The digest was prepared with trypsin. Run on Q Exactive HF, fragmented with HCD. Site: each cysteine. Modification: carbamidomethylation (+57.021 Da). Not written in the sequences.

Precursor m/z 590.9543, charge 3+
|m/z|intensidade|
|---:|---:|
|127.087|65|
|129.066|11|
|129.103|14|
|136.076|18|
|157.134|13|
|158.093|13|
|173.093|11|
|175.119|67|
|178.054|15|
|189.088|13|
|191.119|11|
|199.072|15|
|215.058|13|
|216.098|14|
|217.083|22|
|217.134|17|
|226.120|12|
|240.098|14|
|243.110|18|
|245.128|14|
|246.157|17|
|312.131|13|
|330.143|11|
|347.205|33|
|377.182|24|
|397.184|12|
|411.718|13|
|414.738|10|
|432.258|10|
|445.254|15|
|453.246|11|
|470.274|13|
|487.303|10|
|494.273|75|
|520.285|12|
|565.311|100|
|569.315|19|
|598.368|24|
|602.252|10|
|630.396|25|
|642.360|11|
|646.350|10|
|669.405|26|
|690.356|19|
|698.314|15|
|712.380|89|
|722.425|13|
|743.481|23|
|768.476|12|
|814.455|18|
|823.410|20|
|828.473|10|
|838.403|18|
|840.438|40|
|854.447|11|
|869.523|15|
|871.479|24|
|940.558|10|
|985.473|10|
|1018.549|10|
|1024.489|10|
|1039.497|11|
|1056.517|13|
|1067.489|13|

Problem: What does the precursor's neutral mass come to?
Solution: A neutral mass of 1769.841 Da follows from (m/z − 1.00728) × 3.

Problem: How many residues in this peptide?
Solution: 16 residues long.

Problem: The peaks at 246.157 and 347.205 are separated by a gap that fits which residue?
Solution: The two peaks differ by 101.048; this matches threonine (T), residue mass 101.048.

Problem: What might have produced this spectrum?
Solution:
* NSQNTGLSEQFAFTAR: very high, 99%

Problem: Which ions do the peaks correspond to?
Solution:
ion	m/z
y1	175.119
y2	246.157
y3	347.205
y4	494.273
y5	565.311
y6	712.380
y7	840.438
y9	1056.517
b3	330.143
b6	602.252
y1-NH3	158.093
y7-NH3	823.410
y7-H2O++	411.718
b3-H2O	312.131
b7-NH3	698.314
int TA	173.093
int SE-CO	189.088
int SE-H2O	199.072
int SQ	216.098
int SE	217.083
int QN	243.110

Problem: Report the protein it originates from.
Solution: Multicopper oxidase (NITINOP_1014, A0A0S4KPR2), residues 1419 to 1434.